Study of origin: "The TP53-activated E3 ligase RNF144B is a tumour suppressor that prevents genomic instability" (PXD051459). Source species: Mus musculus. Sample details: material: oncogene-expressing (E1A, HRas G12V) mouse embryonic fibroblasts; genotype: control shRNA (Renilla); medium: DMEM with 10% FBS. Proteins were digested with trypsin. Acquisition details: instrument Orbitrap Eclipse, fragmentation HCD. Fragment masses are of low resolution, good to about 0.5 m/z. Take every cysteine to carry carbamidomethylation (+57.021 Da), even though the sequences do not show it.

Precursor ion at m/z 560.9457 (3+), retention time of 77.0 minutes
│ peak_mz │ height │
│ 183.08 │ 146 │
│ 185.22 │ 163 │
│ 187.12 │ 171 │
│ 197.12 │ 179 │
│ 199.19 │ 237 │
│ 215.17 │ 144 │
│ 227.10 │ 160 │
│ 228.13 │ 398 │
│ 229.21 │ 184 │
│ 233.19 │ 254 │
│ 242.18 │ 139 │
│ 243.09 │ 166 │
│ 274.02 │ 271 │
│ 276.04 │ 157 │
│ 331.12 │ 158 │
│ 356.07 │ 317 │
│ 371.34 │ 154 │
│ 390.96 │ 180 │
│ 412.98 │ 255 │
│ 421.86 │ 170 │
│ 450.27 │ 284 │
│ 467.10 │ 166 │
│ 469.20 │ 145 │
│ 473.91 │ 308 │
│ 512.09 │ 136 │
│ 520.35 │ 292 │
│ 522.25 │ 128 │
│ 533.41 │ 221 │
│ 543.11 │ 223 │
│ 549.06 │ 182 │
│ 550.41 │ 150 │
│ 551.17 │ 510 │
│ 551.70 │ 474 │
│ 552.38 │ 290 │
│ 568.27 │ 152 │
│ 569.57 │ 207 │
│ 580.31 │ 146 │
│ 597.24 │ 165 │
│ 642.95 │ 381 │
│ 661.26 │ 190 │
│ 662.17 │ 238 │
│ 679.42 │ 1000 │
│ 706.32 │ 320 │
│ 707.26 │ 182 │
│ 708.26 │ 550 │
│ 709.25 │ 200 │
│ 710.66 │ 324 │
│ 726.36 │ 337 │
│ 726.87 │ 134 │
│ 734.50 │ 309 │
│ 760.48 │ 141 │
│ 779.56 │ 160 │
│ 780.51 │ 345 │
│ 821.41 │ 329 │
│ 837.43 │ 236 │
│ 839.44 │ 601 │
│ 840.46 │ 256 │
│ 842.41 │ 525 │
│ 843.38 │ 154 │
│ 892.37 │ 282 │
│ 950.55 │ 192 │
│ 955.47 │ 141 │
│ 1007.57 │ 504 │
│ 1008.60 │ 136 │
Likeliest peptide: QLEPEELYQTFQR
Confidence in the match: low, 50%
Other candidates: QLEPEEIYQTFQR [low, 50%]
The I/L forms fit the peaks equally well.
Observed mass: 1679.815 Da
Peak identities (top candidate): 450.27 -> y3+, 551.17 -> y4+, 679.42 -> y5+, 842.41 -> y6+, 421.86 -> y6++, 955.47 -> y7+, 543.11 -> y8++, 242.18 -> b2+, 371.34 -> b3+, 597.24 -> b5+, 726.36 -> b6+, 839.44 -> b7+, 580.31 -> b5-NH3+, 840.46 -> b7+ 13C, 843.38 -> y6+ 13C